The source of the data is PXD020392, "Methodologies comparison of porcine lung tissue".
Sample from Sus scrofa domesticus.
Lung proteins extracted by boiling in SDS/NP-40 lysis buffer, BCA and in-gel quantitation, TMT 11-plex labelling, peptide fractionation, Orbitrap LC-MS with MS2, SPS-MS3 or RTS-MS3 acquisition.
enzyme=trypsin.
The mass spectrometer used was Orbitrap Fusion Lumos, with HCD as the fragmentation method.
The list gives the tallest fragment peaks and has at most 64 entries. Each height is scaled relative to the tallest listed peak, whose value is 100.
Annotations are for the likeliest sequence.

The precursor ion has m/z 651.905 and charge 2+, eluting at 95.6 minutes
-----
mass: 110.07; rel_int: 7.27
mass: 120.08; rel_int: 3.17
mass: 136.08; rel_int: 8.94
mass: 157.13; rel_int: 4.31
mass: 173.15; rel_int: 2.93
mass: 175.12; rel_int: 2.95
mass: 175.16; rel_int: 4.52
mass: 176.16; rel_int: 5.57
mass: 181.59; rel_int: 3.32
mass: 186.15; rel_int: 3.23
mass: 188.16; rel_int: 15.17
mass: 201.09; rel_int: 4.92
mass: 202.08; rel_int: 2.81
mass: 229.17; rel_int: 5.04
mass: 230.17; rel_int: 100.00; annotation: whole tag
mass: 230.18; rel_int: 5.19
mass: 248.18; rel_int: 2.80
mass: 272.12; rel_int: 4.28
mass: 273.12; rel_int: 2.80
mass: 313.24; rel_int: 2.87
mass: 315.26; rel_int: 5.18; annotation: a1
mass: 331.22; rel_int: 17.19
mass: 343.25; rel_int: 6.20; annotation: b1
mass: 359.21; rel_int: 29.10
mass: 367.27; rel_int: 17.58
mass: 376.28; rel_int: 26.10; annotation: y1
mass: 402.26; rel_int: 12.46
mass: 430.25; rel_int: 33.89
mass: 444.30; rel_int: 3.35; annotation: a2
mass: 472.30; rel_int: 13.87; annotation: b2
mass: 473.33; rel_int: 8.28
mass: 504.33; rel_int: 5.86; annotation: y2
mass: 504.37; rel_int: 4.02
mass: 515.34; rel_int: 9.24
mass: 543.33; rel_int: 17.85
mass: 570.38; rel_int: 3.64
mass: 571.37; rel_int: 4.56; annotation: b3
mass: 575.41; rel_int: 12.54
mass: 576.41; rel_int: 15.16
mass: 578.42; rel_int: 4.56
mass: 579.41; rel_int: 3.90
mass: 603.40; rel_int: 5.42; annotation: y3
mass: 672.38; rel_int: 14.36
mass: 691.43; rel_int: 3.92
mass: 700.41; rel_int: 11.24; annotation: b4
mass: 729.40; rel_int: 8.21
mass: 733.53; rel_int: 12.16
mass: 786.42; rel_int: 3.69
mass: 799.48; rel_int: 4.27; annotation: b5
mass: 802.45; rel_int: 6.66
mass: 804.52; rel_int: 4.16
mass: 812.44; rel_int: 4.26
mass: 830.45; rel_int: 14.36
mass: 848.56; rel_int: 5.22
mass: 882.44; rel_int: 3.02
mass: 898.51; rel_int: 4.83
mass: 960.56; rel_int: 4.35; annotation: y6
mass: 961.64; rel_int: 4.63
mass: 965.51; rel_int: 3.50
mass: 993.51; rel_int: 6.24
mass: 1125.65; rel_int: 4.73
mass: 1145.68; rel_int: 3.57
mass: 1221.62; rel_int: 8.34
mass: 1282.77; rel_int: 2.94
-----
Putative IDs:
1) [TMT6plex]-IEVEVQK[TMT6plex] (0.99)
Calculated monoisotopic mass: 1301.7960 Da
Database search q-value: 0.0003
Residues whose order the peaks leave open: none
Apparently also in the isolation window: [TMT6plex]-EAIEGTYIDK[TMT6plex]K[TMT6plex] (3+, m/z 652.05): b2 at 430.25, b3 at 543.33, b4 at 672.38, b5 at 729.40, y2 at 733.53, b6 at 830.45, y3 at 848.56, y4 at 961.64, b7 at 993.51, b9 at 1221.62, y7 at 1282.77